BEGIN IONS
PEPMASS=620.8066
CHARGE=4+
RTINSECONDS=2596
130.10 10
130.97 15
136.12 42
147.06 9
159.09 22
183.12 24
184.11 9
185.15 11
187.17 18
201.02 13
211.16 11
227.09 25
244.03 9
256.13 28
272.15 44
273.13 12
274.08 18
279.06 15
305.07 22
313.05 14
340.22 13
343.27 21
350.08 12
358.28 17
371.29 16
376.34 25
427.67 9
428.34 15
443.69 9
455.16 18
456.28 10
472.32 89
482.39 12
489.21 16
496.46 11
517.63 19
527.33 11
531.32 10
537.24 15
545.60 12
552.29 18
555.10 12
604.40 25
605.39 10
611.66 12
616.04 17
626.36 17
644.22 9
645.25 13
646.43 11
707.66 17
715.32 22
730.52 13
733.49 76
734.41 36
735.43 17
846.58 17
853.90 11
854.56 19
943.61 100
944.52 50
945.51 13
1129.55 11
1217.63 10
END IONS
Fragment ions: [(130.10, "y_1-NH3"), (136.12, "Imm-Y"), (147.06, "y_1"), (159.09, "b_2"), (187.17, "y_2-NH3"), (272.15, "b_3"), (305.07, "y_3"), (371.29, "b_4"), (376.34, "y_4"), (472.32, "b_5"), (489.21, "y_5"), (604.40, "y_6"), (605.39, "y_6 M+1"), (626.36, "b_7-H2O"), (644.22, "b_7"), (715.32, "y_7-H2O"), (730.52, "y_14++"), (733.49, "y_7"), (734.41, "y_7 M+1"), (846.58, "y_8"), (943.61, "y_9"), (944.52, "y_9 M+1"), (1129.55, "y_11")]
Best hit: SALVTTAYDVENSGEPIEDLATGK [very high, 99%]
Molecular formula: C106H170N26O42 | Calculated mass: 2479.1966 Da | Precursor mass error: +0.3 ppm | Bonds covered: 15 of 23 | Measured neutral mass: 2479.197 Da

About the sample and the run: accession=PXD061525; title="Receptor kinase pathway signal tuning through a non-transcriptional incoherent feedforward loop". The sample was obtained from Arabidopsis thaliana. The sample: treatment: CLE45 peptide; material: cotyledons (VISUAL assay); dose: 100 nM; time: 30 min treatment; extract: anti-GFP immunoprecipitate, MAKR5 gel band 60-100 kDa. Proteolytic enzyme: trypsin. Spectrometer: Orbitrap Fusion. Fragment tolerance: 0.5 m/z.